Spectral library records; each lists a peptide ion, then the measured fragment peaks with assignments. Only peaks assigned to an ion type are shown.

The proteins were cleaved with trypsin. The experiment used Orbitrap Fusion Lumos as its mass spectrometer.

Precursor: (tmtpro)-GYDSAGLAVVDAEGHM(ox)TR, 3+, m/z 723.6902
(305.2145 6) cleaved tag
(409.1847 4) y7(2+)
(525.2979 6) b2
(553.2814 11) y5-CH4SO
(617.2803 9) y5
(640.3237 14) b3
(682.3264 7) y6-CH4SO
(709.3467 12) b4-H2O
(727.3608 13) b4
(753.3623 18) y7-CH4SO
(798.3943 8) b5
(817.3614 10) y7
(855.4146 100) b6
(868.3870 24) y8-CH4SO
(932.3879 17) y8
(967.4551 30) y9-CH4SO
(1031.4572 14) y9
(1039.5359 23) b8
(1066.5227 8) y10-CH4SO
(1067.5325 9) y10-CH4SO iso1
(1130.5262 4) y10
(1137.5676 11) y11-CH4SO
Probability correct: 0.99

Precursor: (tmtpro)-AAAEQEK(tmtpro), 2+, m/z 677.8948
(305.2138 47) cleaved tag
(348.2552 27) a1
(376.2513 100) b1
(447.2889 70) b2
(451.3197 78) y1
(490.3278 6) a3
(518.3252 50) b3
(562.3520 6) y2-H2O
(580.3614 63) y2
(619.3713 11) a4
(647.3670 87) b4
(668.8883 14) prec-H2O(2+)
(669.3833 15) prec-NH3(2+)
(690.4104 6) y3-H2O
(691.3943 18) y3-NH3
(708.4212 56) y3
(747.4344 10) a5
(775.4246 53) b5
(837.4645 48) y4
(876.4772 7) a6
(904.4678 59) b6
(908.4988 41) y5
(979.5383 60) y6
Probability correct: 0.99

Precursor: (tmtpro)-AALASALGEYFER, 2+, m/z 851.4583
(175.1185 76) y1
(305.2145 36) cleaved tag
(348.2564 27) a1
(376.2510 100) b1
(434.2025 27) y3-NH3
(447.2874 72) b2
(560.3735 48) b3
(614.2924 75) y4
(631.4064 30) b4
(718.4419 34) b5
(789.4761 51) b6
(800.3561 29) y6
(842.4523 20) prec-H2O(2+)
(902.5676 33) b7
(1071.5017 41) y9
(1142.5458 65) y10
(1255.6290 48) y11
(1326.6584 99) y12
Probability correct: 0.99

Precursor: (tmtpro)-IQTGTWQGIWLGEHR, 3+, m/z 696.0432
(159.0914 100) imm. W
(175.1186 24) y1
(295.1504 7) y2-NH3
(305.2139 10) cleaved tag
(312.1776 40) y2
(315.1439 10) internal WQ
(390.3033 11) a1
(390.6924 8) y6-NH3(2+)
(418.2981 50) b1
(498.2410 47) y4
(546.3561 41) b2
(611.3253 38) y5
(647.4041 20) b3
(704.4252 35) b4
(777.4776 16) a5
(787.4622 33) b5-H2O
(797.4040 70) y6
(805.4731 69) b5
(910.4868 10) y7
(911.4914 11) y7 iso1
(963.5593 7) a6
(967.5091 56) y8
(991.5543 12) b6
(1078.5426 9) y9-NH3
(1095.5647 14) y9
(1176.6283 9) b8
Probability correct: 0.99

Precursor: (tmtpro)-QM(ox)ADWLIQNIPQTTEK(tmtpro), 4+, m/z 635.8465
(159.0912 46) imm. W
(305.2143 17) cleaved tag
(356.1911 35) internal IQN
(433.2732 32) b1
(451.3187 100) y1
(469.2762 13) internal LIQN
(495.2795 9) y6-H2O(2+)
(495.7726 11) y6-NH3(2+)
(504.2875 27) y6(2+)
(562.3514 31) y2-H2O
(580.3070 14) b2
(580.3629 47) y2
(681.4078 26) y3
(702.3729 15) b4-CH4SO
(766.3707 73) b4
(782.4547 37) y4
(952.4487 45) b5
(989.5581 15) y6-H2O
(1007.5710 35) y6
(1065.5342 21) b6
(1178.6259 12) b7
Probability correct: 0.99